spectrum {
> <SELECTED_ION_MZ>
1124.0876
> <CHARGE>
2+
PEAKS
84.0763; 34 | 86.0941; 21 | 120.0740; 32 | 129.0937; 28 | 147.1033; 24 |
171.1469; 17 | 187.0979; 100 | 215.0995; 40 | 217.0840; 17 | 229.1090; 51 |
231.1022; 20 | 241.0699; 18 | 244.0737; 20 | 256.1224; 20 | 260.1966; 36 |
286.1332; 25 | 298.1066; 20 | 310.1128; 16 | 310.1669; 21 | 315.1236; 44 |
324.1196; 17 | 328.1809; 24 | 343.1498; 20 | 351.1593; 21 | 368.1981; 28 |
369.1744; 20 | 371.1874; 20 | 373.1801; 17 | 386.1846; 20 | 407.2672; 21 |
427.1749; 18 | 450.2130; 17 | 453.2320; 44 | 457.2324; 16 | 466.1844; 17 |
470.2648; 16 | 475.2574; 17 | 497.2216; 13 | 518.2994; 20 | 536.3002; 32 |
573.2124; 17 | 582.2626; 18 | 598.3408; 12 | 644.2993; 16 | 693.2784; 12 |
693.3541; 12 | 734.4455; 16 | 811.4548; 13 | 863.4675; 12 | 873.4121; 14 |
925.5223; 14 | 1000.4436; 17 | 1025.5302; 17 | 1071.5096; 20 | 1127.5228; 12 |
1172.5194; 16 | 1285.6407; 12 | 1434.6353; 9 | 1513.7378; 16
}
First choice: DVAGADEEKQELVEVVEFLK (prob. 0.90)
Modifications: none
Elemental formula: C99H159N23O36
Share of listed intensity explained: 16%
Protein: ATP-dependent zinc metalloprotease FtsH (ftsH, P37476)
Taxon: Bacillus subtilis
Observed mass: 2246.161 Da
Fragment matches: 86.0941 -> immonium L/I, 215.0995 -> b2, 260.1966 -> y2, 407.2672 -> y3, 518.2994 -> y4-18, 536.3002 -> y4, 734.4455 -> y6, 1172.5194 -> b11

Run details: The biological material was derived from Bacillus subtilis. Sample conditions: extract: phosphopeptide enrichment. Proteins were digested with trypsin. Mass spectrometer used: TripleTOF 5600.